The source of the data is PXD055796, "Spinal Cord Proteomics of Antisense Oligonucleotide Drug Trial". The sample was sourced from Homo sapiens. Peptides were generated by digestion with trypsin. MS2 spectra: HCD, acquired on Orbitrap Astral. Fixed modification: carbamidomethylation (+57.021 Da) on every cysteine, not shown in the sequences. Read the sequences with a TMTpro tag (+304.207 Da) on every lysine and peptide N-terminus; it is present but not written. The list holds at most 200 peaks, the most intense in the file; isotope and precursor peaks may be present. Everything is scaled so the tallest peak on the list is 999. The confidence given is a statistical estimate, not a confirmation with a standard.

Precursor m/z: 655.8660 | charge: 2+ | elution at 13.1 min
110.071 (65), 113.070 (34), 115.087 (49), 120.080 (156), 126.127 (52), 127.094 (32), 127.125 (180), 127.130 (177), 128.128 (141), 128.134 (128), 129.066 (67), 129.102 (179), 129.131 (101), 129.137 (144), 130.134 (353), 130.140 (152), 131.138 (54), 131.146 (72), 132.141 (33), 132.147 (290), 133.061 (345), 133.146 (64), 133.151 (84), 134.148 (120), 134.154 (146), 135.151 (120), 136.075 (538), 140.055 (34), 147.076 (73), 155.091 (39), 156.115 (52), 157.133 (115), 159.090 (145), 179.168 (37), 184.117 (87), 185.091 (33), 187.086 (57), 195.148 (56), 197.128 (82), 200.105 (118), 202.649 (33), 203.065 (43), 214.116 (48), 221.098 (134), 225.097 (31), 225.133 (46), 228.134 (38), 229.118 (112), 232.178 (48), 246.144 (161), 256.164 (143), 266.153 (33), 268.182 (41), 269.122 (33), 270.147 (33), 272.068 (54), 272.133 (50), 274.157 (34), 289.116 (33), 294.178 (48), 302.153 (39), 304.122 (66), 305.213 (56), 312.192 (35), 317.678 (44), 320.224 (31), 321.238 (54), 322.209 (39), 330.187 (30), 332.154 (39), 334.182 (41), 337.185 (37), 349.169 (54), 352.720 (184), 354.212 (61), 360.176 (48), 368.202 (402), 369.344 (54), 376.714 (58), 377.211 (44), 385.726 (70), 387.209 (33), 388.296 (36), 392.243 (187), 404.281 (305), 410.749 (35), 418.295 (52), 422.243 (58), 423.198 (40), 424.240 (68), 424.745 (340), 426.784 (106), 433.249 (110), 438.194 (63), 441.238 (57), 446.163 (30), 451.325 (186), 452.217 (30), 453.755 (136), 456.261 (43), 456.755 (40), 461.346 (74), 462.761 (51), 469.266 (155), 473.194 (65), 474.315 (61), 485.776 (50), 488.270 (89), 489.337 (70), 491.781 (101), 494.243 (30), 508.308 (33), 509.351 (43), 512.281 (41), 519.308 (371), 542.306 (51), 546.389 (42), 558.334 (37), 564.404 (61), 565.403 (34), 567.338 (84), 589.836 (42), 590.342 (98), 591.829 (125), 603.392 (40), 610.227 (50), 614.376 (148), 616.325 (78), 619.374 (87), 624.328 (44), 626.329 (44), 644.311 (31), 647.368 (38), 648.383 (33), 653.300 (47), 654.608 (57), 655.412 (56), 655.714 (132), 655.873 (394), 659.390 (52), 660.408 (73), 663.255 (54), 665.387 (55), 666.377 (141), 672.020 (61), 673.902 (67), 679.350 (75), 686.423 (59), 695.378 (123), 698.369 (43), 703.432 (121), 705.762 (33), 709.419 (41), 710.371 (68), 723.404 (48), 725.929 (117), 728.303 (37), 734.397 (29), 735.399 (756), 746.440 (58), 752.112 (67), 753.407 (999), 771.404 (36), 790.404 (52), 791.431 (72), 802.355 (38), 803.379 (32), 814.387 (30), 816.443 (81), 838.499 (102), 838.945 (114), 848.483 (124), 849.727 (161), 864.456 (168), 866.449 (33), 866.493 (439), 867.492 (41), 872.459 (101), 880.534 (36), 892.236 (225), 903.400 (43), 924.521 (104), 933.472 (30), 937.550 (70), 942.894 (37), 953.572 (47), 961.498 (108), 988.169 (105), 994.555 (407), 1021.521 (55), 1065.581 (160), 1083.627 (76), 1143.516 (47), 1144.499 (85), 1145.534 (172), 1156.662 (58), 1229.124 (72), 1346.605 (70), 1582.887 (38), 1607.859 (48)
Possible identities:
#1 VDFSLAGALN (confidence 99%)
Mods: only the fixed ones | Calculated mass: 1309.7203 Da | Mass error: -2.1 ppm | Explained intensity: 35% | Backbone bonds with an ion: 7 of 9 | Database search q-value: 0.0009 | Taxon: Homo sapiens | Measured neutral mass: 1309.717 Da | Cleavage: one end was not made by the enzyme
Peak labels: [(120.080, "immonium F"), (126.127, "reporter ion"), (127.125, "reporter ion"), (127.130, "reporter ion"), (128.128, "reporter ion"), (128.134, "reporter ion"), (129.131, "reporter ion"), (129.137, "reporter ion"), (130.134, "reporter ion"), (130.140, "reporter ion"), (131.138, "reporter ion"), (131.146, "reporter ion"), (132.141, "reporter ion"), (132.147, "reporter ion"), (133.146, "reporter ion"), (133.151, "reporter ion"), (134.148, "reporter ion"), (134.154, "reporter ion"), (135.151, "reporter ion"), (228.134, "y(2)-H2O"), (229.118, "y(2)-NH3"), (246.144, "y(2)"), (305.213, "cleaved tag"), (404.281, "b(1)"), (519.308, "b(2)"), (558.334, "y(6)"), (666.377, "b(3)"), (735.399, "b(4)-H2O"), (753.407, "b(4)"), (838.499, "a(5)"), (848.483, "b(5)-H2O"), (866.493, "b(5)"), (867.492, "b(5) isotope"), (994.555, "b(7)"), (1065.581, "b(8)")]